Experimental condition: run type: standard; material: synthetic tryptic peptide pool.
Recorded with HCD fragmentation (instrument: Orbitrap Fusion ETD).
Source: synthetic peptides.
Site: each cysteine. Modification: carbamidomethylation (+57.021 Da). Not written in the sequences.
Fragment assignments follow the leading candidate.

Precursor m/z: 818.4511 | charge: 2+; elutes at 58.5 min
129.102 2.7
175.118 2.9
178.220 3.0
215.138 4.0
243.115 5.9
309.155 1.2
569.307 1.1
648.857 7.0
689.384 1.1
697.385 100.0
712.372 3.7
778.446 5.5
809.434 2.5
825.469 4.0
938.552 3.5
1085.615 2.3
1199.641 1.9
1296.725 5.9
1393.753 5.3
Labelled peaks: y1 +R 175.118, y5 712.372, y6 +L 825.469, y7 +L 938.552, y8 +F 1085.615, y9 +N 1199.641, y10 +P 1296.725, y10^2 648.857, y11 +P 1393.753, y11^2 697.385, a2 215.138, p-H2O^2 809.434, int(PPN) 309.155, int(PPNFL) 569.307
Peptide call: EIPPNFLLFNLYR 0.99
Modifications: none
Formula: C80H118N18O19
Monoisotopic mass: 1634.8821 Da
Bond coverage: 8 of 12
Precursor neutral mass: 1634.888 Da
Residues the ladder does not order: E1-I2, F9-Y12